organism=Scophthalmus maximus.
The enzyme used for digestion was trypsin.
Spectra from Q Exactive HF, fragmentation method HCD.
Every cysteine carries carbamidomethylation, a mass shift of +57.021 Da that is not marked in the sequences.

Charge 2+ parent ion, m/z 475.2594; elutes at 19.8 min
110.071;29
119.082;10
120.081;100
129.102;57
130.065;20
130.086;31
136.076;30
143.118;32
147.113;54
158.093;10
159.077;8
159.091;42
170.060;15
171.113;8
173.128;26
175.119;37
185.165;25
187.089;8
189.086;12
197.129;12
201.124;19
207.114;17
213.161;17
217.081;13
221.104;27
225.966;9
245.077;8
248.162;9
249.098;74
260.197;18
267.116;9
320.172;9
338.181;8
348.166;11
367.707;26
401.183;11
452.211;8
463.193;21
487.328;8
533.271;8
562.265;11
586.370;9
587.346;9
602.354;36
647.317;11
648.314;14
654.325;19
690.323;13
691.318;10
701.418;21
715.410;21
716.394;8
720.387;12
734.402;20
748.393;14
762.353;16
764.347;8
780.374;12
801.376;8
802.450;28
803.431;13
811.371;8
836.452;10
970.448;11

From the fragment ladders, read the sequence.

The uncharged mass of the precursor at m/z 475.2594 (2+) is 948.504 Da.

y ions, from the C-terminus, starting at water plus a proton (19.018):
y1 147.113: +128.095 = K
y2 260.197: +113.084 = L/I
y4 487.328: +227.131 = perhaps A + R, or L/I + N, or Q + V (order unknown)
y5 602.354: +115.026 = D
y6 701.418: +99.064 = V
Going from the last y ion to the whole peptide (MH+): 248.09 = perhaps M(+15.99) + T (order unknown)

b series read N-terminus first; origin at a proton (1.007):
b2 249.098: +248.091 = perhaps M(+15.99) + T (order unknown)
b3 348.166: +99.068 = V
b4 463.193: +115.027 = D
b5 562.265: +99.072 = V
b6 690.323: +128.058 = Q
Subtract the last b ion from the whole peptide (MH+, less water): 241.18 = perhaps K + L/I (order unknown)

The steps fix [gap 248.091]VDVQLK, where a mass stands for residues that they leave open. L is written for L/I.

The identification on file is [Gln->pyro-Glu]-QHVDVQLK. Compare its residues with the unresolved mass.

248.091 Da is [Gln->pyro-Glu]-QH, whose residues add up to 248.091.
Its calculated mass is 948.503 Da, and the precursor gives 948.504.

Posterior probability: 99%
Fragment matches: 110.071: immonium H | 129.102: y1-H2O | 130.086: y1-NH3 | 147.113: y1 | 221.104: a2 | 249.098: b2 | 260.197: y2 | 320.172: a3 | 348.166: b3 | 463.193: b4 | 487.328: y4 | 562.265: b5 | 602.354: y5 | 690.323: b6 | 701.418: y6